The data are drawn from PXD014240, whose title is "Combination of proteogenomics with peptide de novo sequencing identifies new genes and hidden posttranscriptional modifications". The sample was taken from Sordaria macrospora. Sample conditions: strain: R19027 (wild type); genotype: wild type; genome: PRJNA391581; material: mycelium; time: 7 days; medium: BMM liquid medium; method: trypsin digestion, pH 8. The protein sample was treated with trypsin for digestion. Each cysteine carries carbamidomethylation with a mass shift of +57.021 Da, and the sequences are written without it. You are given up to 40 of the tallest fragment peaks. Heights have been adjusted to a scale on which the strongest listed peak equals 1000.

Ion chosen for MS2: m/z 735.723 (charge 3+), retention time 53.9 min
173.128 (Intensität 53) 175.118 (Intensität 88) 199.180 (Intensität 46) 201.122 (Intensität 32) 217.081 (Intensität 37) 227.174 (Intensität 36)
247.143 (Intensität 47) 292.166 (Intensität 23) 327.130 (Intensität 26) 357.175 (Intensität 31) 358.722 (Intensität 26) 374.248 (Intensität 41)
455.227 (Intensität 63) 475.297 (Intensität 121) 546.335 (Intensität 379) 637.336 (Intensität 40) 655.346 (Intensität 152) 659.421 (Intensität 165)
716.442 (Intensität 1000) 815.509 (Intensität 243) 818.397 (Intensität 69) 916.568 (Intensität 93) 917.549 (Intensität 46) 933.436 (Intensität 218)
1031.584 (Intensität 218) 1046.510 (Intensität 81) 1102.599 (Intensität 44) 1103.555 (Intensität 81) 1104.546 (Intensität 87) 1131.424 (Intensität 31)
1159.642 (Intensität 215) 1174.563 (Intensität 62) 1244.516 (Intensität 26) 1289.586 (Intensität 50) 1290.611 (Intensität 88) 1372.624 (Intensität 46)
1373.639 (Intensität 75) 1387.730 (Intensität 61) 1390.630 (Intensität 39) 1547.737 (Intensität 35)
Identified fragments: 175.12 y1 +R | 374.25 y3 +AK | 475.30 y4 +T | 546.34 y5 +A | 659.42 y6 +I | 716.44 y7 +G | 358.72 y7^2 | 815.51 y8 +V | 916.57 y9 +T | 1031.58 y10 +D | 1159.64 y12 +GA | 1387.73 y14 +DL | 292.17 b2 +KY | 455.23 b3 +Y | 655.35 b5 +TV | 818.40 b6 +Y | 933.44 b7 +D | 1046.51 b8 +L | 1103.56 b9 +G | 1174.56 b10 +A | 1289.59 b11 +D | 1390.63 b12 +T | 637.34 b5-18 | 1372.62 b12-18 | 1373.64 b12-17 | 173.13 internal TV-28 | 201.12 internal TV | 217.08 internal DT | 357.18 internal DLGA
Top hit: KYYTVYDLGADTVGIATAKR
Conf.: 99%
Other possibilities: none close
Monoisotopic mass: 2204.1477 Da
Cleavages seen: 16 of 19
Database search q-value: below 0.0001
Taxon: Sordaria macrospora
Order taken from the database: K1-Y2, T4-V5, A18-K19